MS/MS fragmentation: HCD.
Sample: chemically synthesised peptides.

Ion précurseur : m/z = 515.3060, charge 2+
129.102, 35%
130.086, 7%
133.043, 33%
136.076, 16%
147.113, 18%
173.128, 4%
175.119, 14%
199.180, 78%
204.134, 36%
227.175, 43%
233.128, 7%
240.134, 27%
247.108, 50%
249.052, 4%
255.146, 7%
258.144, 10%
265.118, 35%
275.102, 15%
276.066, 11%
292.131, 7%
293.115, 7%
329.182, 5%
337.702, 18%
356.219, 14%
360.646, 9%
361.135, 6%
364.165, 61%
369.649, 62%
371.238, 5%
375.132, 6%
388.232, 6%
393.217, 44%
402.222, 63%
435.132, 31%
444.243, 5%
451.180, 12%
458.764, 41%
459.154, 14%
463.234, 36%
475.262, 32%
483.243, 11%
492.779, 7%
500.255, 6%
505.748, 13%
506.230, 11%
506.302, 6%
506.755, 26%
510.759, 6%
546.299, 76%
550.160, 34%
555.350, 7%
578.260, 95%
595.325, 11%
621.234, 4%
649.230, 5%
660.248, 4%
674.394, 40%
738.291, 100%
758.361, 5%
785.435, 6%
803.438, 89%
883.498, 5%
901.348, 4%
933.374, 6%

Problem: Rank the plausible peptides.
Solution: LIEKASVNR - 0.99

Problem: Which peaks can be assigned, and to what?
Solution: 175.119 [y(1)], 199.180 [a(2)], 227.175 [b(2)], 240.134 [int ASV-18], 258.144 [int ASV], 329.182 [int EKA], 337.702 [y(6)^2+], 356.219 [b(3)], 388.232 [y(3)], 393.217 [y(7)-18^2+], 402.222 [y(7)^2+], 458.764 [y(8)^2+], 475.262 [y(4)], 506.302 [precursor-18^2+], 546.299 [y(5)], 555.350 [b(5)], 674.394 [y(6)], 803.438 [y(7)]